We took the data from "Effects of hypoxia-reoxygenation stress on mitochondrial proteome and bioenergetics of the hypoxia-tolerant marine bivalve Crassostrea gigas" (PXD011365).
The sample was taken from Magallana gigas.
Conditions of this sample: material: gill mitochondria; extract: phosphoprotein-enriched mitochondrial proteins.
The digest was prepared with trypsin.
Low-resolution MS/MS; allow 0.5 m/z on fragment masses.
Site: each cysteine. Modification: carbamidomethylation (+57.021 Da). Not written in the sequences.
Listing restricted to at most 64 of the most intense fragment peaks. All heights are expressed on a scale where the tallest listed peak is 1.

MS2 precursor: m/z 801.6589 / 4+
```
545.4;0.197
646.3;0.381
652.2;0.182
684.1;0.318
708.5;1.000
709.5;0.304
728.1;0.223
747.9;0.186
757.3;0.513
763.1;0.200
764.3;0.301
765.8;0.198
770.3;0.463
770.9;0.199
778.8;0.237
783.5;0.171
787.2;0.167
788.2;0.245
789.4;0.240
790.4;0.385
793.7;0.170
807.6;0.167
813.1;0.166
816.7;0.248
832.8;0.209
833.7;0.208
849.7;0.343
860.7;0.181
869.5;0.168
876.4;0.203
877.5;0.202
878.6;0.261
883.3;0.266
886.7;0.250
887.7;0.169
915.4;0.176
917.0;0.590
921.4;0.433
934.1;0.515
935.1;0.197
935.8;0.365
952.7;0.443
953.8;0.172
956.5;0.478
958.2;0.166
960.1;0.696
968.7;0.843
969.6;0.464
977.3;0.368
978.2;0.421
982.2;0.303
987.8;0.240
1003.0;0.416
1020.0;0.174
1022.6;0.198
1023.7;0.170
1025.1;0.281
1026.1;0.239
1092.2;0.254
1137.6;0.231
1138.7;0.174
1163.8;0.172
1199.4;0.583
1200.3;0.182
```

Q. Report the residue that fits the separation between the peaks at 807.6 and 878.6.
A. Measured gap 71.0 versus residue mass 71.0: a match to alanine (A).

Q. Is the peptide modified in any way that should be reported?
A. No modifications to list.

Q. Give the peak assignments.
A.
708.5,y6+
1199.4,b22++
934.1,b16++
757.3,b20+++
790.4,y15++
977.3,b17++
709.5,y6+ isotope
878.6,y8+
788.2,b7+
1137.6,y11+
876.4,y17++
1022.6,y10+
545.4,y5+
1138.7,y11+ isotope
1163.8,b21++
869.5,b15++
807.6,y7+
813.1,b14++

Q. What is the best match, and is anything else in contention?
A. LADLMDEHREELATLESIDSGAVYTLALK
Estimated confidence: near certain

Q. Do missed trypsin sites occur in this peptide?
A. Uncut after R9; total 1.

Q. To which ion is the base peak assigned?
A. The peak at m/z 708.5 comes from y6+, that is, the last 6 residues (YTLALK), charge 1+.

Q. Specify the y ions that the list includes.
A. y5, y6, y7, y8, y10, y11, y15 and y17.

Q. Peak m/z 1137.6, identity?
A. m/z 1137.6 is assigned as y11+, that is, the last 11 residues (DSGAVYTLALK), charge 1+.